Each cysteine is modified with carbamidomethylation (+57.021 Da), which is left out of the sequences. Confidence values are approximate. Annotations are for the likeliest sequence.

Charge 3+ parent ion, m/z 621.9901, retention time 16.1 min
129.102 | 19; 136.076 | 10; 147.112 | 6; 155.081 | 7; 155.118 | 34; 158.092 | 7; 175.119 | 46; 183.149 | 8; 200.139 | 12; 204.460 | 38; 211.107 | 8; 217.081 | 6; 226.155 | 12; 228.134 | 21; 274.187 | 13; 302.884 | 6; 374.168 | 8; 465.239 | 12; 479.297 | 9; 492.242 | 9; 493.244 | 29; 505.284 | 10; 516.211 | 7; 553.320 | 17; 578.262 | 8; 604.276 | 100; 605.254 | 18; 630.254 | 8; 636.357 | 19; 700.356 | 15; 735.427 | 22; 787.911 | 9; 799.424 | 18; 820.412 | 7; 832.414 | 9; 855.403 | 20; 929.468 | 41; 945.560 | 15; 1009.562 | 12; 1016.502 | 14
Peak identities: 175.12: y1 +R, 553.32: y4 +HQL, 700.36: y5 +M(+15.99), 799.42: y6 +V, 1009.56: y8 +PL, 505.28: y8++, 855.40: b8, 158.09: y1-NH3, 636.36: y5-CH4SO, 735.43: y6-CH4SO, 945.56: y8-CH4SO
Best hit: (+42.01)-KAPGVMDNPLVM(+15.99)HQLR (prob. 55%); else K(+42.01)APGVMDNPLVM(+15.99)HQLR (prob. 35%)
Localization is not certain.
Source protein: Myosin-6 (Myh6, Q02566) | Protein positions: 681-696 | Taxon: Mus musculus | Precursor neutral mass: 1862.948 Da

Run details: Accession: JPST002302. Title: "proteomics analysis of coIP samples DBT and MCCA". Sample: Mus musculus. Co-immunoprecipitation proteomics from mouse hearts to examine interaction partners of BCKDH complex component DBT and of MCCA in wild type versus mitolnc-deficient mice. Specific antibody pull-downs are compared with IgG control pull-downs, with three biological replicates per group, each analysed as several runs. Experimental condition: treatment: IgG control pull-down. Digested with trypsin. Instrument: Q Exactive, HCD.